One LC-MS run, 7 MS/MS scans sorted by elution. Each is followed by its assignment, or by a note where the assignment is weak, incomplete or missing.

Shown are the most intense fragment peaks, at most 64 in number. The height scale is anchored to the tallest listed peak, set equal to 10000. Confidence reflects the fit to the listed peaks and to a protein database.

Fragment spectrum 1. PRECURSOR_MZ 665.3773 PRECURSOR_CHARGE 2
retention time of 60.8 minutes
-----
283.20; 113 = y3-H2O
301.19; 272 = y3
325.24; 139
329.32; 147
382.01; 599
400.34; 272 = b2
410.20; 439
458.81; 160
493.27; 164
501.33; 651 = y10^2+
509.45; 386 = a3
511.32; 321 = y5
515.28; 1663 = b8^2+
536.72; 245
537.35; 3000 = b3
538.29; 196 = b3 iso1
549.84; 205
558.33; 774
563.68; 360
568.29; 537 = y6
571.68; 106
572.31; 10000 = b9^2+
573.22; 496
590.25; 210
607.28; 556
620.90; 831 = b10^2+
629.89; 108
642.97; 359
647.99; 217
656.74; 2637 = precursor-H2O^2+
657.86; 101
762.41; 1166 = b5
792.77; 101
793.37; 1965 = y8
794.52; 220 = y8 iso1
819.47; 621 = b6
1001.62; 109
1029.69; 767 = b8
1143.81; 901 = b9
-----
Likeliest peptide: [TMT6plex]-VAHPQGPINPA
Assignment confidence: 99%

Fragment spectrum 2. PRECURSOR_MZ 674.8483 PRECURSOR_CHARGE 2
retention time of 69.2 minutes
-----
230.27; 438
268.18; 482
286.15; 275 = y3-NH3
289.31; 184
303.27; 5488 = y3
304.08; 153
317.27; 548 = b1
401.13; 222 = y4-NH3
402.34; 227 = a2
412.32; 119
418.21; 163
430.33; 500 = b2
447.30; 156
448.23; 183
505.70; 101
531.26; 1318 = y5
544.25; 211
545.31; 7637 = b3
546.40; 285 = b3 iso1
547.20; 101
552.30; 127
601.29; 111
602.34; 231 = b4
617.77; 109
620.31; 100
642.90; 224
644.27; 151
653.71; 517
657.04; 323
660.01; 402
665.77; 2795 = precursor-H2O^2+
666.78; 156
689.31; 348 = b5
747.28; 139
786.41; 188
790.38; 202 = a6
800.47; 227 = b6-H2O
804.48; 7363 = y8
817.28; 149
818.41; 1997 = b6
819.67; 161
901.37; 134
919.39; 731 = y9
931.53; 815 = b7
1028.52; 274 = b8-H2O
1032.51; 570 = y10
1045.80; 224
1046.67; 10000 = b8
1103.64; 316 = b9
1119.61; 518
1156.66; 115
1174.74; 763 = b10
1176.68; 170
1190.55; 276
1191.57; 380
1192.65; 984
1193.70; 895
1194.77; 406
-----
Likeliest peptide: [TMT6plex]-SLN[Deamidated]GSELDGAR
Assignment confidence: 99%

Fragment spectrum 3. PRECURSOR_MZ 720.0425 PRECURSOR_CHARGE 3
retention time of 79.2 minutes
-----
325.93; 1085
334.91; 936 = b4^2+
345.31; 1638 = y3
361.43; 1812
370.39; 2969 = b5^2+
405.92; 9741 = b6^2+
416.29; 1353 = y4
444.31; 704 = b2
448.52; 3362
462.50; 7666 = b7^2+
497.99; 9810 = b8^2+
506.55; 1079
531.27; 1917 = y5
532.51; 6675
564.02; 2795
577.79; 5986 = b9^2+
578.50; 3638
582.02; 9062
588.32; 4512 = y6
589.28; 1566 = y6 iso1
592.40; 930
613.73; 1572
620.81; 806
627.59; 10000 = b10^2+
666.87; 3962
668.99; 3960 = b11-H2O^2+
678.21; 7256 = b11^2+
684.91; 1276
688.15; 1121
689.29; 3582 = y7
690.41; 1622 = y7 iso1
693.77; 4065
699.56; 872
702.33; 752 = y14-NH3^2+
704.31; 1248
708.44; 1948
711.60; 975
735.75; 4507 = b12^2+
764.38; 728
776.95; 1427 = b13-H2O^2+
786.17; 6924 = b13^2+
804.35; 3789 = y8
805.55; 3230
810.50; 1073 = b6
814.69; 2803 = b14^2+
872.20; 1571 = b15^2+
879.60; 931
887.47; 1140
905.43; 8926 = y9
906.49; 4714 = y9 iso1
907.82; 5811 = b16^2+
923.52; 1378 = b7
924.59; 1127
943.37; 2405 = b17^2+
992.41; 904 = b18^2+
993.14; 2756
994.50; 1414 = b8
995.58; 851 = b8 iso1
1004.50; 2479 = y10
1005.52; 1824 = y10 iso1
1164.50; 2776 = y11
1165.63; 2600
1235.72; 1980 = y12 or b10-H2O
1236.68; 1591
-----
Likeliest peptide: [TMT6plex]-LTHSAAIAC[Carbamidomethyl]VTDTGN[Deamidated]AAVR
Assignment confidence: 98%

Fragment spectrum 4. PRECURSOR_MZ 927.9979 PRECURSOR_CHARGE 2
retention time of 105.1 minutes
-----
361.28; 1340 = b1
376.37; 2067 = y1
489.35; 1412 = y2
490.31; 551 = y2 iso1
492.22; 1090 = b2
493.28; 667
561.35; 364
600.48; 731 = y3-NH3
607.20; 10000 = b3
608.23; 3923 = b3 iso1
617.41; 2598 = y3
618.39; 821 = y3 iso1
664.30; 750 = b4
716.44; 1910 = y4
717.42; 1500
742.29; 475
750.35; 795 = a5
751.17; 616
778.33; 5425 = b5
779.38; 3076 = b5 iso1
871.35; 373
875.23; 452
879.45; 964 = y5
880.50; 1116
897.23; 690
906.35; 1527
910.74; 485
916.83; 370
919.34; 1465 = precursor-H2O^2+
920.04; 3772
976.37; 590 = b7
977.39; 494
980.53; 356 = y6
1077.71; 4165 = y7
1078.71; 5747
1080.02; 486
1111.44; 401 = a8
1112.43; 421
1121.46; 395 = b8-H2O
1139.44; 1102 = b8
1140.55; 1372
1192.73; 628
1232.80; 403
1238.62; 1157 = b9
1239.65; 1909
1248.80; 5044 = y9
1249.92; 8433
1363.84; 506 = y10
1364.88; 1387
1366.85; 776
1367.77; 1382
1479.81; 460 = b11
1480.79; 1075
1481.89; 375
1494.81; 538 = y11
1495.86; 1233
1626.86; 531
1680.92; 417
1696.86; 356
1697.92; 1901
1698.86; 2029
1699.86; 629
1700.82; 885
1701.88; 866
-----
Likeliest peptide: [TMT6plex]-MMN[Deamidated]GNPTYVQLK[TMT6plex]
Assignment confidence: 99%

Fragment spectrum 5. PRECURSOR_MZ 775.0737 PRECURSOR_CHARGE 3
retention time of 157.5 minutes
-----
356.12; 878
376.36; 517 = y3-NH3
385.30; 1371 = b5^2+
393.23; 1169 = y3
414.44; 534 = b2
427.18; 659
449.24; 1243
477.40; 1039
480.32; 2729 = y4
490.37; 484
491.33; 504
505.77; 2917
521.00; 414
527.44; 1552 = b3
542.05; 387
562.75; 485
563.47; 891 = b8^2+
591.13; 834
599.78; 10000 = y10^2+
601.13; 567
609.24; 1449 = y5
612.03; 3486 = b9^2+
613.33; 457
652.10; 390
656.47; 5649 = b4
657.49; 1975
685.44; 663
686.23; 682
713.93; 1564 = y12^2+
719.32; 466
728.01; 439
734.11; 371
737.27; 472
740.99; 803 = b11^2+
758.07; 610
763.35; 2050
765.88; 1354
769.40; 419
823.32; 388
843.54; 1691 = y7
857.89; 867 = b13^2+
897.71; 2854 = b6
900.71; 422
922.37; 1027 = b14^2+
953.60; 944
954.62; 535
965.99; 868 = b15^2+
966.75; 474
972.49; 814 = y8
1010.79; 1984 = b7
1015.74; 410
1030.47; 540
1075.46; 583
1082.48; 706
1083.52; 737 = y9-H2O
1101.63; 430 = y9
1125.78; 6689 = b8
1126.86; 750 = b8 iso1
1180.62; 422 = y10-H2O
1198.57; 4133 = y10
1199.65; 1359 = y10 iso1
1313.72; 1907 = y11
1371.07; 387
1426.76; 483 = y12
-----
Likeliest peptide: [TMT6plex]-ALLELQLDPEEAYQ[Deamidated]SFAR
Assignment confidence: 99%

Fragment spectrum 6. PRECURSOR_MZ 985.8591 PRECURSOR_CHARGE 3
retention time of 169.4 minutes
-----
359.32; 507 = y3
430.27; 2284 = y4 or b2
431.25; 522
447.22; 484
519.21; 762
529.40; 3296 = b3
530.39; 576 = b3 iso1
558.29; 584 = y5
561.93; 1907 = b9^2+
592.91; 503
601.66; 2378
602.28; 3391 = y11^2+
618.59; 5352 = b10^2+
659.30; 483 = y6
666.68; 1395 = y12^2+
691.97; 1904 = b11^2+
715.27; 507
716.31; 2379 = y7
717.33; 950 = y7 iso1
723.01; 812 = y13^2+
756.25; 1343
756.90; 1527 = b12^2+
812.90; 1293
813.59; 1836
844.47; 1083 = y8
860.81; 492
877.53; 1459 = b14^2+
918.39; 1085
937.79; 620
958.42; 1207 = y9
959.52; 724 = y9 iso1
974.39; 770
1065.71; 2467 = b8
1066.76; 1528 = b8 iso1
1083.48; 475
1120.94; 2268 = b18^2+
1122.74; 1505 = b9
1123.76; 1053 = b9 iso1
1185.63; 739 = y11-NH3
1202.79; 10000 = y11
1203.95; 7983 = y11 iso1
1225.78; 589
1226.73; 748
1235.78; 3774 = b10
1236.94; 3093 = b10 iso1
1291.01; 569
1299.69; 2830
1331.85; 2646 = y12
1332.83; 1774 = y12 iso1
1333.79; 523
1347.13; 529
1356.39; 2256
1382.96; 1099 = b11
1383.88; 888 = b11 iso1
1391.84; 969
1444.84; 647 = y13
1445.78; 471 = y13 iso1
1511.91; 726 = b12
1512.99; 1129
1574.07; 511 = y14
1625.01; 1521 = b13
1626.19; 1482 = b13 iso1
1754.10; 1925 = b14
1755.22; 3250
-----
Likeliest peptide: [TMT6plex]-TVVWN[Ammonia-loss]GPVGIFEIEPFNQGTQAIAR
Assignment confidence: 65%

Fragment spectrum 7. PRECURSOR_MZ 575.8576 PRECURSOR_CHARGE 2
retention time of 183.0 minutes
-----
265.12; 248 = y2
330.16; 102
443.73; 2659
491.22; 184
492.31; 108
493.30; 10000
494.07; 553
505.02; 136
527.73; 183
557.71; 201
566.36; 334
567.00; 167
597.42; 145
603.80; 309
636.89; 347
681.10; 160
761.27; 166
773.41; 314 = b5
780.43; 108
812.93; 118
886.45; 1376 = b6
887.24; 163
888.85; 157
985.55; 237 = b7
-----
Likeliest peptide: [TMT6plex]-LLGPYLVF
Assignment confidence: 75%

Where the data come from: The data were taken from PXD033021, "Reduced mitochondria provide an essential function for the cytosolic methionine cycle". Organism(s): Paratrimastix pyriformis. Sample details: material: cells; tmt channels: differential centrifugation subcellular fractions (LOPIT). Peptides were generated by digestion with trypsin. The measurements used Orbitrap Fusion as the mass spectrometer and CID for fragmentation. Low-resolution MS/MS; allow 0.5 m/z on fragment masses.